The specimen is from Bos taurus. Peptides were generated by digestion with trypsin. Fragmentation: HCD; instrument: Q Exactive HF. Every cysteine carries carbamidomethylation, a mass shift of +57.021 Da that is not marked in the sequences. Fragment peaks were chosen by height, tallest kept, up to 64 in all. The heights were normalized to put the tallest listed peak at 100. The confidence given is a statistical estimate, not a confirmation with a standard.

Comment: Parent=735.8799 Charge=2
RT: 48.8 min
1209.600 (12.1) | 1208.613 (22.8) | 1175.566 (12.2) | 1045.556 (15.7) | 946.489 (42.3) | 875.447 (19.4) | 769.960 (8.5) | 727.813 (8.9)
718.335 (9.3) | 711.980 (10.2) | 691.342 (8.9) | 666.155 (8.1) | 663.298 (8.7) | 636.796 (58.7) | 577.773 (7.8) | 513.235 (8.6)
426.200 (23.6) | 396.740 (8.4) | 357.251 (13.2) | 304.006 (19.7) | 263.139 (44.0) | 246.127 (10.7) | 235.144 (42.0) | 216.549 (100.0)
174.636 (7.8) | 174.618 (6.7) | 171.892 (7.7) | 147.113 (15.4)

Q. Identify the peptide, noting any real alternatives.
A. VYYVATSSDQPLK - firm

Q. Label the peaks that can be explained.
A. 147.113 y(1) | 235.144 a(2) | 263.139 b(2) | 357.251 y(3) | 426.200 b(3) | 875.447 y(8) | 946.489 y(9) | 1045.556 y(10) | 1208.613 y(11)

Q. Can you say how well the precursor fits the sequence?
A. m/z (calc) = 735.8774; error = +3.4 ppm.